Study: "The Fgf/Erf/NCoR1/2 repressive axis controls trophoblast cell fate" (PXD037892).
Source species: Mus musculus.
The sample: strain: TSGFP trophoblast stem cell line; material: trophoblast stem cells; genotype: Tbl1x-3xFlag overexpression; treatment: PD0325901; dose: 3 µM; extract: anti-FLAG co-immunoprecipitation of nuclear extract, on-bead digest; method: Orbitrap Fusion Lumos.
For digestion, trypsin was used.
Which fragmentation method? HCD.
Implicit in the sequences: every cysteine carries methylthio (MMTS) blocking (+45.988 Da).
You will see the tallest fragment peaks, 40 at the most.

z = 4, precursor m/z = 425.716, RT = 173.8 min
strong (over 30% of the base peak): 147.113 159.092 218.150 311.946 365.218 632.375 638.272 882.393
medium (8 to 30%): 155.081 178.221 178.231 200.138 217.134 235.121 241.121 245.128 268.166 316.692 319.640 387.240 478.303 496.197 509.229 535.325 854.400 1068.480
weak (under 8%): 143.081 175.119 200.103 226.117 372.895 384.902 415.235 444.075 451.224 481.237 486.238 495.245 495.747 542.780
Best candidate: AAGVSVEPFWPGLFAK + an aluminium ion in place of three protons (+23.958 Da) (site open)
P(correct): 90%
Runners-up: none in contention
Protein match: Large ribosomal subunit protein P1 (Rplp1, P47955) | Protein positions: 34-49 | Taxon: Mus musculus | Neutral mass: 1698.835 Da
Peaks accounted for: imm W at 159.092, b9 at 882.393, y6 at 632.375, y3 at 365.218, b7 at 638.272, y1 at 147.113, y2 at 218.150, y5 at 535.325, y6²⁺ at 316.692, b10 at 1068.480, y4 at 478.303, internal PF-CO at 217.134, internal PG at 155.081, y5²⁺ at 268.166, internal PF at 245.128, a9 at 854.400, y2-H2O at 200.138, b3 at 200.103, internal PGLF at 415.235, b2 at 143.081